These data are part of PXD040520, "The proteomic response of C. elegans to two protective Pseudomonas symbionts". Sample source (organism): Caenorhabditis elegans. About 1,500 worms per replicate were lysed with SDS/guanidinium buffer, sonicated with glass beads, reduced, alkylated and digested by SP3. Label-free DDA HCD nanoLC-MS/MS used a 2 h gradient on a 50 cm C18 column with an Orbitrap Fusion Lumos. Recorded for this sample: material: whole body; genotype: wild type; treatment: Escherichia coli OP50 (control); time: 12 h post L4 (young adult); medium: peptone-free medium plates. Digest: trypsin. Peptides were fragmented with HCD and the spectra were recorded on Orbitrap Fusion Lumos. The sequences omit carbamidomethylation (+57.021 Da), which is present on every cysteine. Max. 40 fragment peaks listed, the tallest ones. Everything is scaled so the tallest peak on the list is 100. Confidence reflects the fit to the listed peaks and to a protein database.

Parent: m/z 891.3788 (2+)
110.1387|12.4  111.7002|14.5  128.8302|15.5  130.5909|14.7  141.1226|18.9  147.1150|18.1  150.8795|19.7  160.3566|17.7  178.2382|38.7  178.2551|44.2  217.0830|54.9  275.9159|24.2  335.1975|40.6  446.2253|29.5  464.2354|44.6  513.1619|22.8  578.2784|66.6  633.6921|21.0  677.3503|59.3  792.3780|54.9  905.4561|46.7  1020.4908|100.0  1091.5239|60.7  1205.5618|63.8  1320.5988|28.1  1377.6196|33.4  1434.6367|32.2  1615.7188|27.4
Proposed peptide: TDMGGDNADLDVNESTK (confidence 0.99)
PTMs: none | Matched intensity: 72% | Cleavages seen: 14 of 16 | Protein: DeHydrogenases, Short chain (C30G12.2, Q09486) | Protein positions: 233-249 | Organism: Caenorhabditis elegans
Assignments:
147.1150: y1
335.1975: y3
464.2354: y4
578.2784: y5
677.3503: y6
792.3780: y7
905.4561: y8
1020.4908: y9
1091.5239: y10
1205.5618: y11
1320.5988: y12
1377.6196: y13
1434.6367: y14
217.0830: b2
446.2253: y4-H2O